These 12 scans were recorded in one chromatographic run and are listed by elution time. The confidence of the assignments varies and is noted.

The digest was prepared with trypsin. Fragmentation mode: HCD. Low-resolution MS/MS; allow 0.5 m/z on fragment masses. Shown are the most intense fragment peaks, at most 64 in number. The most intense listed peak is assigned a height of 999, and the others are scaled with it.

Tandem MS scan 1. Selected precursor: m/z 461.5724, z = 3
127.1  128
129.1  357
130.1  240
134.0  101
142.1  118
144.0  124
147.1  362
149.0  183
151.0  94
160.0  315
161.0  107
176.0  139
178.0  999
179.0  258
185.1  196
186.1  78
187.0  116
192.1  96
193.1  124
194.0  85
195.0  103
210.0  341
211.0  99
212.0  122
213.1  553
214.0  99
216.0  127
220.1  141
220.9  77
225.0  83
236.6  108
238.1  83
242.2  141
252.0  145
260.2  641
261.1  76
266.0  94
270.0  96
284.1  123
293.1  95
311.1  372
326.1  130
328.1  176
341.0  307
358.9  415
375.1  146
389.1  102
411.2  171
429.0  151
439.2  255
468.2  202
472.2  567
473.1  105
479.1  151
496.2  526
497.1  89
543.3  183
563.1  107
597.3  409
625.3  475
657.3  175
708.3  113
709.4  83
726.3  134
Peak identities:
147.1 y1
260.2 y2
375.1 y3
472.2 y4
543.3 y5
657.3 y6
311.1 b2
439.2 b3
220.1 b3²⁺
496.2 b4
625.3 b5
726.3 b6
129.1 y1-H2O
242.2 y2-H2O
293.1 b2-H2O
479.1 b4-NH3
708.3 b6-H2O
411.2 a3
473.1 y4 isotope
497.1 b4 isotope
Peptide call: (cam)-RPQGETNAPDLK
How sure: moderate
Neutral mass: 1381.695 Da

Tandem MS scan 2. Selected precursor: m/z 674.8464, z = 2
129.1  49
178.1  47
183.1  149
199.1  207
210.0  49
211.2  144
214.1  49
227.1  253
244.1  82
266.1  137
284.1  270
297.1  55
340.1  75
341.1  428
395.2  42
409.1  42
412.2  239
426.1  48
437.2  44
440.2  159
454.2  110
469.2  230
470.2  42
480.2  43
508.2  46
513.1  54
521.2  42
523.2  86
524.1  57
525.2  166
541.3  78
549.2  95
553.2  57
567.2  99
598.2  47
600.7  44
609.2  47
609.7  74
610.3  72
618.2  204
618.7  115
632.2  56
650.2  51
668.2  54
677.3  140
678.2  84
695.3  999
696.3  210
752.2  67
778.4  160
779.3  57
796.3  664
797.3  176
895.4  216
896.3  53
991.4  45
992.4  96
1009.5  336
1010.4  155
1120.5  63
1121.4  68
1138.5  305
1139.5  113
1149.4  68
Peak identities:
284.1 y2
412.2 y3
469.2 y4
598.2 y5
695.3 y6
796.3 y7
895.4 y8
1009.5 y9
1138.5 y10
618.2 y11²⁺
211.2 b2
340.1 b3
454.2 b4
553.2 b5
129.1 y1-H2O
266.1 y2-H2O
395.2 y3-NH3
677.3 y6-H2O
778.4 y7-H2O
991.4 y9-H2O
992.4 y9-NH3
1120.5 y10-H2O
1121.4 y10-NH3
437.2 b4-NH3
183.1 a2
426.1 a4
525.2 a5
470.2 y4 isotope
696.3 y6 isotope
797.3 y7 isotope
896.3 y8 isotope
1010.4 y9 isotope
1139.5 y10 isotope
Peptide call: LPENVTPEGQHK
How sure: very strong
Neutral mass: 1347.678 Da

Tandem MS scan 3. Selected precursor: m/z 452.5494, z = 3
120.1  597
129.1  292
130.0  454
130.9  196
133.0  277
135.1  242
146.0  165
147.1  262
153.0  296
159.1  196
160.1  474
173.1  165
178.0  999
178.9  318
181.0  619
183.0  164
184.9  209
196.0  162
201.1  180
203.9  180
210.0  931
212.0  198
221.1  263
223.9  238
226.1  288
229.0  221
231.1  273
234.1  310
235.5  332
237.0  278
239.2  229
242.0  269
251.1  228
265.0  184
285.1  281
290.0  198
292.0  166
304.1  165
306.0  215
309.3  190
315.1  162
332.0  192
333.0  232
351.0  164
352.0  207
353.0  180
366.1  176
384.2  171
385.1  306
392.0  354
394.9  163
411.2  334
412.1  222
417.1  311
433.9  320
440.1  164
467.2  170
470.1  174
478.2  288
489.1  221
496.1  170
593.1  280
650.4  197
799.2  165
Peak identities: nothing assigned
Peptide call: no reliable match
Neutral mass: 1354.626 Da

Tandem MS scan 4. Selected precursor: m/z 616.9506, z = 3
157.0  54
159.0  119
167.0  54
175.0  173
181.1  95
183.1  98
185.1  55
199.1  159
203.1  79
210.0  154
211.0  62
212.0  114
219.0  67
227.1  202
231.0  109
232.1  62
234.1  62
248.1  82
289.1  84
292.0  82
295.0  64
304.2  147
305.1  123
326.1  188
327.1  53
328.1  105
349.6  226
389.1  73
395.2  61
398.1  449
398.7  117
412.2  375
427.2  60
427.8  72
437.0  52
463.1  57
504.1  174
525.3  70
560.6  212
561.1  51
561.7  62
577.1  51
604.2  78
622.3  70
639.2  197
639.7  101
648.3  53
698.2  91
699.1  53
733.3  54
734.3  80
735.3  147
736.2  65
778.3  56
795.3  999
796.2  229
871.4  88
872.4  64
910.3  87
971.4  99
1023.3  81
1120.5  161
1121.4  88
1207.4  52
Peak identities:
175.0 y1
304.2 y2
504.1 y4
698.2 y5
349.6 y5²⁺
795.3 y6
398.1 y6²⁺
910.3 y7
1120.5 y9
560.6 y9²⁺
1207.4 y10
604.2 y10²⁺
639.7 y11²⁺
212.0 b3
157.0 y1-H2O
778.3 y6-NH3
699.1 y5 isotope
796.2 y6 isotope
1121.4 y9 isotope
Peptide call: GGPETEASPLDPH(cam)AEER
How sure: moderate
Other candidates: GGPETEASPLDPHAE(cam)ER (very weak)
The site of the modification is ambiguous.
Neutral mass: 1847.830 Da

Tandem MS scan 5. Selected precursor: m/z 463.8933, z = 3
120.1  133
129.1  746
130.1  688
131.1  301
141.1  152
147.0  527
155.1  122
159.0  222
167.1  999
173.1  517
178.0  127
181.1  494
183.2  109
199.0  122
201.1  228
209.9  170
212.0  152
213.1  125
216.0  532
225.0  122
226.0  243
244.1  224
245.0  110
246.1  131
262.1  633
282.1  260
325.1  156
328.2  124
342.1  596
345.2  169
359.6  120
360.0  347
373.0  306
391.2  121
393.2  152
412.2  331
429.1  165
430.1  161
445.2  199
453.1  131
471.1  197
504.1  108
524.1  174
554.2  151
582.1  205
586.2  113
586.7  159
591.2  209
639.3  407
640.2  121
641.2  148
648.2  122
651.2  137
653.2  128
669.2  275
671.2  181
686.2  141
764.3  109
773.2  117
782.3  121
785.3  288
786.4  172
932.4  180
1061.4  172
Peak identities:
147.0 y1
262.1 y2
391.2 y3
591.2 y5
785.3 y6
393.2 y6²⁺
932.4 y7
1061.4 y8
639.3 y10²⁺
201.1 b2
129.1 y1-H2O
244.1 y2-H2O
183.2 b2-H2O
173.1 a2
120.1 Imm-F
786.4 y6 isotope
Peptide call: LSQEFH(cam)SLEDK
How sure: moderate
Neutral mass: 1388.658 Da

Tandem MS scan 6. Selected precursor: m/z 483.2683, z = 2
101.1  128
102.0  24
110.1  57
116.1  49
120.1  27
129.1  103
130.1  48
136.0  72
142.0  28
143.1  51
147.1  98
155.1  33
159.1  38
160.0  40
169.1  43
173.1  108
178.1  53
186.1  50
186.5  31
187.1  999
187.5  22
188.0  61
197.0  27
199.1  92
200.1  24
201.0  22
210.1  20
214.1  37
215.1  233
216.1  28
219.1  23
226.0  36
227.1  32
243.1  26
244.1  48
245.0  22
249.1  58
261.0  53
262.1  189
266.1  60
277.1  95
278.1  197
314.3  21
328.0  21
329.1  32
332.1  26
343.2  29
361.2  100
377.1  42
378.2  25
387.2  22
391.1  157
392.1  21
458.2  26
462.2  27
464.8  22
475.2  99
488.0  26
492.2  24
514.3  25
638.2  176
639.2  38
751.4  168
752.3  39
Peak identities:
147.1 y1
262.1 y2
361.2 y3
475.2 y4
638.2 y5
751.4 y6
215.1 b2
129.1 y1-H2O
244.1 y2-H2O
343.2 y3-H2O
458.2 y4-NH3
197.0 b2-H2O
187.1 a2
136.0 Imm-Y
639.2 y5 isotope
752.3 y6 isotope
Peptide call: TLIYNVN(deam)K
How sure: strong
Other candidates: TLIYN(deam)VNK (very weak)
The site of the modification is ambiguous.
Neutral mass: 964.522 Da

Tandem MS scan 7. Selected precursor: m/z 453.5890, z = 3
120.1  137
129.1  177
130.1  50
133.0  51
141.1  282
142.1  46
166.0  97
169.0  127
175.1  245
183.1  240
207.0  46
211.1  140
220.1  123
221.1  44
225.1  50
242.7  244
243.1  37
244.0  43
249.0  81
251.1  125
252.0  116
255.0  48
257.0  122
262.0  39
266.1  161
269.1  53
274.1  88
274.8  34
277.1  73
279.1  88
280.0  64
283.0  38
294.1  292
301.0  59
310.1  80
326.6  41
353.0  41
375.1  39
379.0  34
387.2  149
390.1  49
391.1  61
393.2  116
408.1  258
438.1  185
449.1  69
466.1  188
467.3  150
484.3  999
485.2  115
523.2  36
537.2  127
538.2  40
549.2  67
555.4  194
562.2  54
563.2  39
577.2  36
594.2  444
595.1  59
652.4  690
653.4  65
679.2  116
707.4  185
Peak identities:
175.1 y1
274.1 y2
387.2 y3
484.3 y4
242.7 y4²⁺
555.4 y5
652.4 y6
294.1 b2
408.1 b3
537.2 b4
594.2 b5
707.4 b6
438.1 b8²⁺
390.1 b3-H2O
391.1 b3-NH3
577.2 b5-NH3
129.1 a1
266.1 a2
485.2 y4 isotope
538.2 b4 isotope
595.1 b5 isotope
653.4 y6 isotope
Peptide call: (cam)-VHNEGLPAPIVR
How sure: weak
Other candidates: VH(cam)NEGLPAPIVR (very weak)
The site of the modification is ambiguous.
Neutral mass: 1357.745 Da

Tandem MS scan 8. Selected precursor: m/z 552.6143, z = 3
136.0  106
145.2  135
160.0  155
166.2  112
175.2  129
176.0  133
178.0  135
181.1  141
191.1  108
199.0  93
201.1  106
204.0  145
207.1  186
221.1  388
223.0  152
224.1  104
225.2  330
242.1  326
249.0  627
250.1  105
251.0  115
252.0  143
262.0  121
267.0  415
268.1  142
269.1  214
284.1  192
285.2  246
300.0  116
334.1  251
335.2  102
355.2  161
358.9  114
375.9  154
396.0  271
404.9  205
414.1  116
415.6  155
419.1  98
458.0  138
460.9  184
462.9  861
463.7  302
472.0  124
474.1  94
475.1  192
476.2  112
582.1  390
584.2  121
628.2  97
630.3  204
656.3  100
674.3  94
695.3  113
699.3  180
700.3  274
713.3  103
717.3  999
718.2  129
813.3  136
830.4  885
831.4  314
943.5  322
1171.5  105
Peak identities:
175.2 y1
630.3 y4
717.3 y5
830.4 y6
415.6 y6²⁺
943.5 y7
1171.5 y9
267.0 b2
414.1 b3
713.3 b6
699.3 y5-H2O
700.3 y5-NH3
249.0 b2-H2O
582.1 b5-H2O
695.3 y11²⁺ or b6-H2O
718.2 y5 isotope
831.4 y6 isotope
Peptide call: EHFADLLLSNH(cam)FR
How sure: moderate
Neutral mass: 1654.821 Da

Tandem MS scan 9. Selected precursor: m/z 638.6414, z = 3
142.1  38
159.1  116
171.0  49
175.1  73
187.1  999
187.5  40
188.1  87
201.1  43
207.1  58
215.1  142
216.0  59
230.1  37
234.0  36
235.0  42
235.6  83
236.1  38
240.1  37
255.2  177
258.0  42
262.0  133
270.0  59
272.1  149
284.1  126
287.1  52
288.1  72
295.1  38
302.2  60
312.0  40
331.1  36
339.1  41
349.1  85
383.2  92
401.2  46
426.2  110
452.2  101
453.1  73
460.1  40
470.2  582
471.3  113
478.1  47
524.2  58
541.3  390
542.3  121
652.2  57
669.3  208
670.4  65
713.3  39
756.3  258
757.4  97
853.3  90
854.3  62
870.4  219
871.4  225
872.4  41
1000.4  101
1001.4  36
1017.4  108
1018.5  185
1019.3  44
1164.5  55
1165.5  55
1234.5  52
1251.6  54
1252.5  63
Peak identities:
175.1 y1
272.1 y2
470.2 y4
235.6 y4²⁺
541.3 y5
669.3 y6
756.3 y7
871.4 y8
1018.5 y9
1165.5 y10
1252.5 y11
215.1 b2
302.2 b3
401.2 b4
870.4 b16²⁺
255.2 y2-NH3
452.2 y4-H2O
524.2 y5-NH3
853.3 y8-H2O
1000.4 y9-H2O
284.1 b3-H2O
383.2 b4-H2O
187.1 a2
471.3 y4 isotope
542.3 y5 isotope
670.4 y6 isotope
872.4 y8 isotope
1019.3 y9 isotope
Peptide call: TISVTC(cam)SFFN(deam)SQAPTPR
How sure: strong
Neutral mass: 1912.902 Da

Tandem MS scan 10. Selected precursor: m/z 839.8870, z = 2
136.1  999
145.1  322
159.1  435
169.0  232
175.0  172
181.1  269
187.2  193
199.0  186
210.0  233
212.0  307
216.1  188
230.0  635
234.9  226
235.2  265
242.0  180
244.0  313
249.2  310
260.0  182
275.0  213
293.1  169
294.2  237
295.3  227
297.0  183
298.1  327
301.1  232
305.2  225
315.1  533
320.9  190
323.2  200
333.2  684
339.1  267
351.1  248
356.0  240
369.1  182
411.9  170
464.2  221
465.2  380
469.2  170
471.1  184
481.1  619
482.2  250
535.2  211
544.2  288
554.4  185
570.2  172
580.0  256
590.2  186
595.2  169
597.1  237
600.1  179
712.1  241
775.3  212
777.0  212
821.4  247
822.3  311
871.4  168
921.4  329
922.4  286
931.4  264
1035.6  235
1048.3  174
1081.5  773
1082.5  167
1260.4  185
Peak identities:
175.0 y1
595.2 y5
822.3 y7
921.4 y8
1081.5 y9
315.1 b3
464.2 y4-H2O
297.0 b3-H2O
481.1 b5-H2O
580.0 b6-H2O
471.1 a5
570.2 a6
411.9 b4 or y7²⁺
136.1 Imm-Y
1082.5 y9 isotope
Peptide call: C(cam)GPN(-nh3)SVC(cam)VNLLGSYR
How sure: moderate
Neutral mass: 1677.759 Da

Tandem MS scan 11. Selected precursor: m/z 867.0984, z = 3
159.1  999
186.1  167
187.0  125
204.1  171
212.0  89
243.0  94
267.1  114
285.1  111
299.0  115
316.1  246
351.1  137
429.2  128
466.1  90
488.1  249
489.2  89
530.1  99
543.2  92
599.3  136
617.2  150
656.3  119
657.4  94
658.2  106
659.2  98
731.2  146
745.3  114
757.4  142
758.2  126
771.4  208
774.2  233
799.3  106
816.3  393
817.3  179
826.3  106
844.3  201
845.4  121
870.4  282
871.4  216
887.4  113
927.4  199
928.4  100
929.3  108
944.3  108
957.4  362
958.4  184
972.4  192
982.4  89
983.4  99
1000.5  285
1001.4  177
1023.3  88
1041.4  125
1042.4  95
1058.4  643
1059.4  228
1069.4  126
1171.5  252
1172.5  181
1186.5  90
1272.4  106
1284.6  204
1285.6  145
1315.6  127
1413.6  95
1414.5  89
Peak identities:
204.1 y2
351.1 y3
488.1 y4
617.2 y5
745.3 y6
816.3 y7
944.3 y8
1058.4 y9
1171.5 y10
1284.6 y11
429.2 y11³⁺
1413.6 y12
530.1 b5
774.2 b7
887.4 b8
1000.5 b9
1186.5 b10
1315.6 b11
658.2 b11²⁺
771.4 b13²⁺
799.3 y7-NH3
927.4 y8-NH3
1041.4 y9-NH3
212.0 b2-H2O
982.4 b9-H2O
972.4 a9
159.1 Imm-W
489.2 y4 isotope
817.3 y7 isotope
928.4 y8-NH3 isotope
1001.4 b9 isotope
1042.4 y9-NH3 isotope
1059.4 y9 isotope
1172.5 y10 isotope
1285.6 y11 isotope
1414.5 y12 isotope
Peptide call: (carb)-SVDGKEDLIWELLNQAQEHFGK
How sure: weak
Neutral mass: 2598.273 Da

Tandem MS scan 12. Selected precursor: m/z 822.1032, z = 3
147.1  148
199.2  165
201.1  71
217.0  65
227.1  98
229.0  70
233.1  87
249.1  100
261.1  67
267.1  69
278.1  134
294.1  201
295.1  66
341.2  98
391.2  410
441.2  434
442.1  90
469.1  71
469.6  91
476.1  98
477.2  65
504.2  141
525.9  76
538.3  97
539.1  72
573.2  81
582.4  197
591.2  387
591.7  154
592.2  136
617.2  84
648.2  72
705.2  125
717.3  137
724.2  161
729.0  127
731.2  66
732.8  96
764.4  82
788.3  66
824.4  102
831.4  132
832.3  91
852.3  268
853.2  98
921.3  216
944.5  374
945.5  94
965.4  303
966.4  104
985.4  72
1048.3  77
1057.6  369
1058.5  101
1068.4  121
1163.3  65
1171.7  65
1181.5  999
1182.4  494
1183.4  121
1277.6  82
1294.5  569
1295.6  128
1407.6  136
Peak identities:
147.1 y1
294.1 y2
441.2 y3
717.3 y5
831.4 y6
944.5 y7
1057.6 y8
261.1 b2
724.2 b6
852.3 b7
965.4 b8
1181.5 b10
591.7 b10²⁺
1294.5 b11
648.2 b11²⁺
1407.6 b12
1048.3 b9-H2O
582.4 b10-H2O²⁺
233.1 a2
442.1 y3 isotope
832.3 y6 isotope
853.2 b7 isotope
945.5 y7 isotope
966.4 b8 isotope
1058.5 y8 isotope
1182.4 b10 isotope
1295.6 b11 isotope
Peptide call: LFND(-h2o)HDQLTDLILLNYIFFK
How sure: weak
Other candidates: LFNDHD(-h2o)QLTDLILLNYIFFK (very weak)
The site of the modification is ambiguous.
Neutral mass: 2463.288 Da